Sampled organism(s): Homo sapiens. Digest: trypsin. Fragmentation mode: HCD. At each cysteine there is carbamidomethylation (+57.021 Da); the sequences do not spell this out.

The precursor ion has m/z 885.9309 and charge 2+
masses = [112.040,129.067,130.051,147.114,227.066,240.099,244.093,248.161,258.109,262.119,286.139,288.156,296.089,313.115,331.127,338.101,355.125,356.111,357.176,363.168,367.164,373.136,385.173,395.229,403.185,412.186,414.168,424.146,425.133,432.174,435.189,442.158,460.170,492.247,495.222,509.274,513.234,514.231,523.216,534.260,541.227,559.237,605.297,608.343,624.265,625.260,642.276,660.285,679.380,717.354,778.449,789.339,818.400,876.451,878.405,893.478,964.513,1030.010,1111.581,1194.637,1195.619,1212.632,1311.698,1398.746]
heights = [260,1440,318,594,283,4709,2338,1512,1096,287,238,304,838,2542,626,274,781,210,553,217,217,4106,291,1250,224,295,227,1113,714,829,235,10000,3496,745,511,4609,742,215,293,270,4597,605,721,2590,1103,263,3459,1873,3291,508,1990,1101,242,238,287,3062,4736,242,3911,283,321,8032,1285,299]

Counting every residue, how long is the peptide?
Peptide length = 16 residues.

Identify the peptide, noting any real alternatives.
[+42.0106]-SQDSVTFADVAVNFTK
Confidence: secure

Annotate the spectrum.
y1 = 147.114, y2 = 248.161, y3 = 395.229, y4 = 509.274, y5 = 608.343, y6 = 679.380, y7 = 778.449, y8 = 893.478, y9 = 964.513, y10 = 1111.581, y11 = 1212.632, y12 = 1311.698, y13 = 1398.746, b1 = 130.051, b2 = 258.109, b3 = 373.136, b4 = 460.170, b5 = 559.237, b6 = 660.285, y4-NH3 = 492.247, y8-NH3 = 876.451, b2-H2O = 240.099, b3-H2O = 355.125, b3-NH3 = 356.111, b4-H2O = 442.158, b5-H2O = 541.227, b6-H2O = 642.276, b7-H2O = 789.339, a4 = 432.174, internal-QD = 244.093, internal-NF = 262.119, internal-ADV = 286.139, internal-SVT = 288.156, internal-QDS-H2O = 313.115, internal-QDS = 331.127, internal-ADVA = 357.176, internal-NFT = 363.168, internal-DSVT = 403.185, internal-TFAD = 435.189

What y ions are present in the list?
y1, y2, y3, y4, y5, y6, y7, y8, y9, y10, y11, y12 and y13.